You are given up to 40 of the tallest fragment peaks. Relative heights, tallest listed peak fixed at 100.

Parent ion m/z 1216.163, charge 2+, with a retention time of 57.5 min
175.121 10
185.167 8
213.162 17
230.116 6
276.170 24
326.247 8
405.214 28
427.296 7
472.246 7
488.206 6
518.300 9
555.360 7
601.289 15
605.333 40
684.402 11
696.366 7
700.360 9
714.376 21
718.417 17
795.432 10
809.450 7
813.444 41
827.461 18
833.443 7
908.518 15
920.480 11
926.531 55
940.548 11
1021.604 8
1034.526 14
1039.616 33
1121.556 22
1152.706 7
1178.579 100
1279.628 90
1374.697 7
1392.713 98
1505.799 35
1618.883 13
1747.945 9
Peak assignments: 175.121 -> y(1); 276.170 -> y(2); 405.214 -> y(3); 518.300 -> y(4); 605.333 -> y(5); 718.417 -> y(6); 833.443 -> y(7); 920.480 -> y(8); 1034.526 -> y(9); 1121.556 -> y(10); 1178.579 -> y(11); 1279.628 -> y(12); 1392.713 -> y(13); 1505.799 -> y(14); 1618.883 -> y(15); 213.162 -> b(2); 326.247 -> b(3); 427.296 -> b(4); 555.360 -> b(5); 684.402 -> b(6); 813.444 -> b(7); 926.531 -> b(8); 1039.616 -> b(9); 1152.706 -> b(10); 1374.697 -> y(13)-H2O; 795.432 -> b(7)-H2O; 908.518 -> b(8)-H2O; 1021.604 -> b(9)-H2O; 185.167 -> a(2); 230.116 -> internal TQ; 472.246 -> internal LTQE; 488.206 -> internal TQEE
Best hit: IVLTQEELILTGSNSDISIETR, probability 99%
Molecular formula: C104H179N27O39 | Monoisotopic mass: 2430.2853 Da | Explained intensity: 89% | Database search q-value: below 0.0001 | Residues whose order the peaks leave open: I1-V2

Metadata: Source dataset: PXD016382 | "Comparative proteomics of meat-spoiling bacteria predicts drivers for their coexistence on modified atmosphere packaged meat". Experimental condition: material: bacterial cells; medium: meat simulation medium; time: exponential growth phase. Cleaved with trypsin. The spectra come from Q Exactive HF-X, and fragmentation was by HCD.